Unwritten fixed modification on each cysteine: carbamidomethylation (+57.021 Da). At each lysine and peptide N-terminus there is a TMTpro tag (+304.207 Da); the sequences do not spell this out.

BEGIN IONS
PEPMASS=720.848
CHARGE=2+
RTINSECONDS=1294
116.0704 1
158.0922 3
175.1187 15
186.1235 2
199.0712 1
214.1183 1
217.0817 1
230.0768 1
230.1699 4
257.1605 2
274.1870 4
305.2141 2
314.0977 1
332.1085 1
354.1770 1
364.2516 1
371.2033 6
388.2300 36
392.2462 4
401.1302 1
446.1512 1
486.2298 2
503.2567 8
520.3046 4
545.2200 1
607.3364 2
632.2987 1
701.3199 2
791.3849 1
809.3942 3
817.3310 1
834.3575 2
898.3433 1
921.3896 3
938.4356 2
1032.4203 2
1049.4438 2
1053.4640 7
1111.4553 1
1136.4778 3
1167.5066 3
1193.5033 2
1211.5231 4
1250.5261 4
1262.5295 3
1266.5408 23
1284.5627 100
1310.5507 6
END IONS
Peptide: SQSDSEDNVR, 99%
PTMs: only the fixed ones; Formula: C50[13C]7H94N16[15N]2O25; Theoretical neutral mass: 1439.6813 Da; Bond coverage: 8 of 9; Observed mass: 1439.681 Da; Order not shown by the fragments: D4-S5
Labelled peaks: y3+ 388.2300; y1+ 175.1187; y4+ 503.2567; b7+ 1053.4640; y3-NH3+ 371.2033; y2+ 274.1870; b2+ 520.3046; b1+ 392.2462; b8+ 1167.5066; y8+ 921.3896; y1-NH3+ 158.0922; b5+ 809.3942; y7+ 834.3575; cleaved tag 305.2141; y2-NH3+ 257.1605; b3+ 607.3364; y9+ 1049.4438; b6+ 938.4356; y4-NH3+ 486.2298; y9-NH3+ 1032.4203; y6-H2O+ 701.3199; int. NV-CO 186.1235; b5-H2O+ 791.3849; y5+ 632.2987; int. NV 214.1183; y7-NH3+ 817.3310; int. DSE 332.1085; a1+ 364.2516; int. SE 217.0817; int. SEDN 446.1512; int. DN 230.0768; int. SE-H2O 199.0712; int. DSE-H2O 314.0977

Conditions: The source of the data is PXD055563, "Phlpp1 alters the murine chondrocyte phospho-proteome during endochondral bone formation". The sample was sourced from Mus musculus. Sample conditions: material: chondrocytes; extract: total protein (unenriched); fraction: 04. Proteins were subjected to digestion with trypsin. The mass spectrometer was Orbitrap Fusion Lumos.